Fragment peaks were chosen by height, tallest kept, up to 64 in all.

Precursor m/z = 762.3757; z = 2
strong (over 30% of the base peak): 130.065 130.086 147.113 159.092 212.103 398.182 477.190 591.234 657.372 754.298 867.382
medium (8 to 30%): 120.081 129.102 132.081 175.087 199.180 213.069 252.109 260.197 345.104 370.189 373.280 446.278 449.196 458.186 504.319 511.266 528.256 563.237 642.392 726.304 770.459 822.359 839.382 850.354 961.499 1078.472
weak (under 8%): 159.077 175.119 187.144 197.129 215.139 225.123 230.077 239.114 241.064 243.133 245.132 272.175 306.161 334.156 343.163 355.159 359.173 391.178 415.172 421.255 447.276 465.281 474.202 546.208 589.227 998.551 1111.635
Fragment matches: 129.102 y1-H2O; 130.086 y1-NH3; 147.113 y1; 159.092 immonium W; 197.129 internal PV; 212.103 internal PN; 213.069 a2; 241.064 b2; 252.109 internal HN; 260.197 y2; 398.182 internal PNW; 415.172 internal HNY; 446.278 y3; 449.196 a4; 477.190 b4; 511.266 internal IPNW; 528.256 internal HNYI; 563.237 a5; 591.234 b5; 657.372 y5; 726.304 a6; 754.298 b6; 770.459 y6; 839.382 a7; 850.354 b7-NH3; 867.382 b7; 1078.472 b9
What it could be:
1) C(+39.99)PVHNYIPNWLK - moderate, 75%
Neutral mass: 1522.737 Da

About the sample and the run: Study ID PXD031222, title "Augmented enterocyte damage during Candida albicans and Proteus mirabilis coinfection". The study's record names Candida albicans and Proteus mirabilis HI4320. Sample details: strain: HI4320; medium: KBM cell culture medium; treatment: none (unconditioned medium); time: 5 h. Digest: trypsin. The mass spectrometer used for acquisition was Q Exactive HF.